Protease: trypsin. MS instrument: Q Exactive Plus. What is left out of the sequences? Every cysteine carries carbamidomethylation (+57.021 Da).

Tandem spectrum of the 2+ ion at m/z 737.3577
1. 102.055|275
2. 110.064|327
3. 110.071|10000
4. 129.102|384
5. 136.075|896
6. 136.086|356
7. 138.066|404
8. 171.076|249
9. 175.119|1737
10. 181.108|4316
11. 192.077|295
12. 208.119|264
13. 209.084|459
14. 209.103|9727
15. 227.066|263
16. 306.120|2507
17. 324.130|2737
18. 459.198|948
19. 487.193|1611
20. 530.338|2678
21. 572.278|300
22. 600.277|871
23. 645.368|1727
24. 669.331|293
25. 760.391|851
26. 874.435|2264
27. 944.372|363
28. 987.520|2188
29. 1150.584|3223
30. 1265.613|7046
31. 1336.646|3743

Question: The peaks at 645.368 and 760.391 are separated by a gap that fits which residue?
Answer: The interval measures 115.023 and matches aspartate (D), residue mass 115.027.

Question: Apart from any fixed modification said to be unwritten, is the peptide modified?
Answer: Negative.

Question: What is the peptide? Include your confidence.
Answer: HADYLNDDQKVR
Confidence in the match: 0.99

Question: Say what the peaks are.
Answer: {"imm(H)": 110.071, "imm(Y)": 136.075, "y1+": 175.119, "a2+": 181.108, "b2+": 209.103, "b3-H2O+": 306.120, "b3+": 324.130, "a4+": 459.198, "b4+": 487.193, "y4+": 530.338, "a5+": 572.278, "b5+": 600.277, "y5+": 645.368, "y6+": 760.391, "y7+": 874.435, "b8+": 944.372, "y8+": 987.520, "y9+": 1150.584, "y10+": 1265.613, "y11+": 1336.646}

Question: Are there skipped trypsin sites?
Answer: The number of missed sites is 1: after K10.

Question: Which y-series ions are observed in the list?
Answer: y1, y4, y5, y6, y7, y8, y9, y10 and y11.

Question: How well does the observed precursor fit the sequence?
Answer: Against the calculated m/z of 737.3577, the error is 0.0 ppm.

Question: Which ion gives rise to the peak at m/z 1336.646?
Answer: Ion: y11+. m/z: 1336.646. Corresponds to the last 11 residues (ADYLNDDQKVR), charge 1+.